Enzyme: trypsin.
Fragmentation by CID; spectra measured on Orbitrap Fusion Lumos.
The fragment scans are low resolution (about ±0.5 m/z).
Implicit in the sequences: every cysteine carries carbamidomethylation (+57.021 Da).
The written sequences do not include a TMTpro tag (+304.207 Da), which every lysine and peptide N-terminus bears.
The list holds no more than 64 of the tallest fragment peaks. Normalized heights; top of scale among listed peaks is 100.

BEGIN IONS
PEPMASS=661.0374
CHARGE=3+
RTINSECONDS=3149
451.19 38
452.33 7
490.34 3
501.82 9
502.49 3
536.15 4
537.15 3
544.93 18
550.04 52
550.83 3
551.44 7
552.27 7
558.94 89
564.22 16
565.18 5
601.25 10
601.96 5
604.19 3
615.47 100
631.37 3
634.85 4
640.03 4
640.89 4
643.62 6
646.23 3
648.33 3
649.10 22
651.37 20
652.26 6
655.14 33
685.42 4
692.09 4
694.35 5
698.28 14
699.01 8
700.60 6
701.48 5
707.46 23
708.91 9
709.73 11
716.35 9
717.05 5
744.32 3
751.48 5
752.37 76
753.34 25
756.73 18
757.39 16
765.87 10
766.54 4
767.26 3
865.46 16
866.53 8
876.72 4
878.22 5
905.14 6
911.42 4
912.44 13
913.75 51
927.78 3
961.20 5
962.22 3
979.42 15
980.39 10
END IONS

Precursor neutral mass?
Multiplying (m/z − 1.00728) by 3 gives a neutral mass of 1980.090 Da.

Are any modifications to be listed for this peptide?
No modification to report.

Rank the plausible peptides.
GSDQWTHITTVK
Posterior probability: 99%
Not ruled out: -

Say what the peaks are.
b8(2+) = 615.47 | b7(2+) = 558.94 | y4 = 752.37 | y1 = 451.19 | p-H2O(3+) = 655.14 | y4 13C = 753.34 | b10-H2O(2+) = 707.46 | y3 = 651.37 | y5 = 865.46 | b3 = 564.22 | b6 = 979.42 | y9(2+) = 709.73 | b6 13C = 980.39 | b11(2+) = 765.87 | b10(2+) = 716.35 | y6(2+) = 501.82 | y5 13C = 866.53 | y1 13C = 452.33 | y3 13C = 652.26 | b3 13C = 565.18

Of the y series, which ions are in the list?
y1, y3, y4, y5, y6 and y9.

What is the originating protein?
Titin (TTN, Q8WZ42), residues 21934 to 21945.